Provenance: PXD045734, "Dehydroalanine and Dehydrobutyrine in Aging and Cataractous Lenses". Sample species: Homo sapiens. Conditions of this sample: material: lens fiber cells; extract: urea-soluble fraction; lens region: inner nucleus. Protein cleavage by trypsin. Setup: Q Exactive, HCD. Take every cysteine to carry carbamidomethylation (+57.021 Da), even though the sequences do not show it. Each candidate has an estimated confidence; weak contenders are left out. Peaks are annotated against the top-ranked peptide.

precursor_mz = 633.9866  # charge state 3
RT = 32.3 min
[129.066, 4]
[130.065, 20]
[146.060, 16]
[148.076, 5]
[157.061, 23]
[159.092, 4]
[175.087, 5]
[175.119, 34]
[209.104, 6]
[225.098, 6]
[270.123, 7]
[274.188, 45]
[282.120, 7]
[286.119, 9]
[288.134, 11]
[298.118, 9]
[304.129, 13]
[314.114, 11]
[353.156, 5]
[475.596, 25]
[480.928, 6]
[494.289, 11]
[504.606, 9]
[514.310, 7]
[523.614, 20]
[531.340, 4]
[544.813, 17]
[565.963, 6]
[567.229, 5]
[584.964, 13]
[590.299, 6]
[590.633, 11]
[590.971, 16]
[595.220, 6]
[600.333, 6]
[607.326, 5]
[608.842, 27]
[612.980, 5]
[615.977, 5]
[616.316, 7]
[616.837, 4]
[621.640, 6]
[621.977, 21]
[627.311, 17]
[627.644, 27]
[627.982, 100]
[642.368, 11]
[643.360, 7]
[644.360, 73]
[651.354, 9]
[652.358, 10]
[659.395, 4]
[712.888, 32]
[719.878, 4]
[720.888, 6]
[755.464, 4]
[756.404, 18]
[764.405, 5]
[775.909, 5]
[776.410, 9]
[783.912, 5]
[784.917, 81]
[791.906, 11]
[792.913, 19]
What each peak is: 175.119 -> y1, 531.340 -> y4, 659.395 -> y5, 616.837 -> y10++, 652.358 -> y11++, 720.888 -> y12++, 764.405 -> y13++, 792.913 -> y14++, 590.971 -> y15+++, 514.310 -> y4-NH3, 642.368 -> y5-NH3, 643.360 -> y11-H2O++, 783.912 -> y14-H2O++, 298.118 -> b2-H2O, 288.134 -> a2, 627.982 -> precursor-H2O+++, 282.120 -> int GSH, 353.156 -> int GSHA, 159.092 -> immonium W
Best match: EWGSHAPTFQ(+0.98)VQSIRR (80%); alternatively EWGSHAPTFQVQ(+0.98)SIRR (10%)
The fragments leave the site open.
Source protein: Beta-crystallin A4 (CRYBA4, P53673); Position in protein: 178-193